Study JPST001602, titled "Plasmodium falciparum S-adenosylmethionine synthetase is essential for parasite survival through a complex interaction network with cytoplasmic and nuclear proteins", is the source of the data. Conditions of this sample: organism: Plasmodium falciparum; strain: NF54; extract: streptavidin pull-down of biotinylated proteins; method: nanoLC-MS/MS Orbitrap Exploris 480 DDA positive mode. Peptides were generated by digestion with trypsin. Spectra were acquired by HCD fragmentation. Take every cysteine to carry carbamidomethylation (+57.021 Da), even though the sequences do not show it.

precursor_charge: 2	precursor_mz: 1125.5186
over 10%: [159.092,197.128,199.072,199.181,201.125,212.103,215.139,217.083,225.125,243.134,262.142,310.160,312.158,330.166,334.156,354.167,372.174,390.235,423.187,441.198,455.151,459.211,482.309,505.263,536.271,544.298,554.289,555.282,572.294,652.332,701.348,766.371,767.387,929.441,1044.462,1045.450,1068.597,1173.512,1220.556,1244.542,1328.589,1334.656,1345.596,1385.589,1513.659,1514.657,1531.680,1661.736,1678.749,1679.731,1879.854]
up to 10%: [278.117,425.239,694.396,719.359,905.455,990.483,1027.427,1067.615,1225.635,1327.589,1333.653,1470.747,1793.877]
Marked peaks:
y2	262.142
y3	390.235
y4	505.263
y5	652.332
y6	766.371
y7	929.441
y8	1044.462
y9	1173.512
y10	1244.542
y11	1345.596
y12	1531.680
y13	1678.749
b2	243.134
b3	372.174
b4	459.211
b5	572.294
b6	719.359
b7	905.455
y8-NH3	1027.427
y11-H2O	1327.589
y11-NH3	1328.589
y12-H2O	1513.659
y12-NH3	1514.657
y13-NH3	1661.736
b2-H2O	225.125
b3-H2O	354.167
b4-H2O	441.198
b5-H2O	554.289
b6-H2O	701.348
a2	215.139
a5	544.298
internal ES-H2O	199.072
internal SL	201.125
internal ES	217.083
internal IES-H2O	312.158
internal IES	330.166
internal FW	334.156
immonium W	159.092
Peptide candidates:
* EIESLFWTAEDYNFDKDK | 0.99
Chemical formula: C103H144N22O35
Theoretical neutral mass: 2249.0164 Da
Explained intensity: 70%
Cleavages seen: 15 of 17
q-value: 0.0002